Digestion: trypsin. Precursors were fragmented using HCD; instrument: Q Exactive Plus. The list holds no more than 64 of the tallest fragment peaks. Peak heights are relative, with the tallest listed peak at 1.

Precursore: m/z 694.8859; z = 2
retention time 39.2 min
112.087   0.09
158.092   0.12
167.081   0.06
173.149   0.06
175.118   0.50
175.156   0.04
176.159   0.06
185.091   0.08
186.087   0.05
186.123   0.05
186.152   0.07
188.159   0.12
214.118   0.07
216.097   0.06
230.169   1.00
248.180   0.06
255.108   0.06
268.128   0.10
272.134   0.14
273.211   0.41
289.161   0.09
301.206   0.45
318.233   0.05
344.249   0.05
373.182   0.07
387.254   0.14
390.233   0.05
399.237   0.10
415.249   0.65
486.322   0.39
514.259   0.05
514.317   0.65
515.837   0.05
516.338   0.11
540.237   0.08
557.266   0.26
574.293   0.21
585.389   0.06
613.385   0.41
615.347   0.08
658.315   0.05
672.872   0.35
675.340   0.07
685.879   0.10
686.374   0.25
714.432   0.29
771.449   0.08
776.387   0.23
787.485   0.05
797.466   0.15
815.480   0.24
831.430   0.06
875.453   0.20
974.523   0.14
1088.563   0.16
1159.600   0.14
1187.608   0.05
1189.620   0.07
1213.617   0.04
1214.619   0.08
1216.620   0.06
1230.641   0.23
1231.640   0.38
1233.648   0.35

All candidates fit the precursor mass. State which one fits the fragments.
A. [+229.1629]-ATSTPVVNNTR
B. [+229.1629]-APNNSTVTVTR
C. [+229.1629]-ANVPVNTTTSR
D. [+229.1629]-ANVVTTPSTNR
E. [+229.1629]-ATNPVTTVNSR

D

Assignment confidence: almost certain, 99%
Ion assignments: 112.087 is Imm-R-NH3; 158.092 is y1-NH3; 167.081 is int PS-H2O; 175.118 is y1; 185.091 is int PS; 186.123 is int NV-CO; 214.118 is int NV; 216.097 is int TN; 230.169 is whole tag; 272.134 is y2-NH3; 273.211 is a1; 289.161 is y2; 301.206 is b1; 373.182 is y3-NH3; 387.254 is a2; 415.249 is b2; 486.322 is a3; 514.317 is b3; 557.266 is y5-NH3; 574.293 is y5; 585.389 is a4; 613.385 is b4; 658.315 is y6-NH3; 675.340 is y6; 685.879 is precursor-H2O^2; 686.374 is precursor-NH3^2; 714.432 is b5; 776.387 is y7; 787.485 is a6; 797.466 is b6-H2O; 815.480 is b6; 875.453 is y8; 974.523 is y9; 1088.563 is y10